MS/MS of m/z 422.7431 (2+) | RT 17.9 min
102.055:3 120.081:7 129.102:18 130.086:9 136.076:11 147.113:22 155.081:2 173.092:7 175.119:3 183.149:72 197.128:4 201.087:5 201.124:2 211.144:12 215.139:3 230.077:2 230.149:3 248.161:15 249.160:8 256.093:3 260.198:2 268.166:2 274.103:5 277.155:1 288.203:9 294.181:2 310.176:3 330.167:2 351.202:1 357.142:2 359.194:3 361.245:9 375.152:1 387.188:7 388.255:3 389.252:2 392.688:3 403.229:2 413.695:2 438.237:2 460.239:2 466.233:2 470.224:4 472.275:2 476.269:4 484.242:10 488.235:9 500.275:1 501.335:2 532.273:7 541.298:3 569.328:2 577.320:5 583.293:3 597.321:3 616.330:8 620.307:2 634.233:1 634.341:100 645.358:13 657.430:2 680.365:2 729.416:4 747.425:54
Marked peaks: 147.113 y1 | 248.161 y2 | 361.245 y3 | 476.269 y4 | 577.320 y5 | 634.341 y6 | 747.425 y7 | 211.144 b2 | 268.166 b3 | 484.242 b5 | 597.321 b6 | 129.102 y1-H2O | 130.086 y1-NH3 | 230.149 y2-H2O | 616.330 y6-H2O | 729.416 y7-H2O | 351.202 b4-H2O | 466.233 b5-H2O | 680.365 b7-H2O | 183.149 a2 | 569.328 a6 | 197.128 internal-LT-H2O | 215.139 internal-LT | 256.093 internal-GTD-H2O | 274.103 internal-GTD | 330.167 internal-TDL | 387.188 internal-IGTD
Sequence: PIGTDLTK
Confidence: very strong, 99%
Calculated mass: 843.4702 Da | Error: +1.7 ppm | Backbone bonds with an ion: 7 of 7 | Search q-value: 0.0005 | Protein match: OmpA/MotB domain protein (Celly_0087, F0RFW2) | Protein positions: 523-530 | Organism: Cellulophaga lytica | Precursor neutral mass: 843.472 Da | Residues whose order the peaks leave open: none

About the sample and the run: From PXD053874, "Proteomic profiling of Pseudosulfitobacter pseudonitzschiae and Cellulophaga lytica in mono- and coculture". Species listed for the study: Cellulophaga lytica and Pseudosulfitobacter pseudonitzschiae. Recorded for this sample: material: cells from agar colonies; medium: RMAR agar (1.2% agar). Proteolysis was carried out with trypsin. The peptide ions were fragmented by HCD; the mass spectrometer was Orbitrap Exploris 480.